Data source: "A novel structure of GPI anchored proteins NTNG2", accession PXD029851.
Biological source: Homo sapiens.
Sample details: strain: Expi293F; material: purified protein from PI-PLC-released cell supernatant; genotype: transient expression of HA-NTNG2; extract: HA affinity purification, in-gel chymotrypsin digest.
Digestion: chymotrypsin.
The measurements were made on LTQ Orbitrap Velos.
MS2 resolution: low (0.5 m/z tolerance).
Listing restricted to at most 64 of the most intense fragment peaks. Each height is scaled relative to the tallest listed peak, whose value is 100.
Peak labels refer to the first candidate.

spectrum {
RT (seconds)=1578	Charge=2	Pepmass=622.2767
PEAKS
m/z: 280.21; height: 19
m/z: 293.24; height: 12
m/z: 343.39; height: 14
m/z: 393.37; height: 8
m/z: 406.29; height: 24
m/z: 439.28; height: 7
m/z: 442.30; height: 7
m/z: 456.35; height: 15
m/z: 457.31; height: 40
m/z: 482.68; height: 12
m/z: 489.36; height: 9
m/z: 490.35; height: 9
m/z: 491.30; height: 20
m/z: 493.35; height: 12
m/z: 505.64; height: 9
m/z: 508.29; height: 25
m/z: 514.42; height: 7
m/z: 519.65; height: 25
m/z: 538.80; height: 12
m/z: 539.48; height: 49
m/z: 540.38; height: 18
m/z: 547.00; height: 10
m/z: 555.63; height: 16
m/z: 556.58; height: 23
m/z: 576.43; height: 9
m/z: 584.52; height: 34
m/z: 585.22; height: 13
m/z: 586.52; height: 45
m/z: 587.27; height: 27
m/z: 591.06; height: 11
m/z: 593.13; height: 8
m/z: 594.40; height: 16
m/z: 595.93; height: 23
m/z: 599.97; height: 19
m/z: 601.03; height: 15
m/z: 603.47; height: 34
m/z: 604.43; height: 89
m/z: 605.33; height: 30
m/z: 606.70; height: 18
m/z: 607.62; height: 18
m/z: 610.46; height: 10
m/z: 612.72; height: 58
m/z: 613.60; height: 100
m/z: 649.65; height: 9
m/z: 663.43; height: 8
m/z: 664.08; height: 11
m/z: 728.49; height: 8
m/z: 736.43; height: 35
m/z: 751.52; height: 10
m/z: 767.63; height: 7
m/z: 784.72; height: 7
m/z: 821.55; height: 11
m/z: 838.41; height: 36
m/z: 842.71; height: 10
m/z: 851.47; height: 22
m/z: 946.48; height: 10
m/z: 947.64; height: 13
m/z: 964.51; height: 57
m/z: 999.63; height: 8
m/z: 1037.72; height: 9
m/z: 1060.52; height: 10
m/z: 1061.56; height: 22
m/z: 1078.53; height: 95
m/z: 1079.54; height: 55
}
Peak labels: y2 280.21, y3 393.37, y4 508.29, y6 751.52, y7 838.41, b2 293.24, b3 406.29, b4 493.35, b6 736.43, b7 851.47, b8 964.51, b9 1078.53, y4-NH3 491.30, b8-H2O 946.48, b9-H2O 1060.52, b9-NH3 1061.56, precursor-H2O²⁺ 613.60, b9 M+1 1079.54
Best candidate: YELSENDLNF (99%)
Modifications: none; Formula: C55H78N12O21; Bond coverage: 7 of 9; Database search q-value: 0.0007; Species: Homo sapiens; Residues the ladder does not order: Y1-E2, E5-N6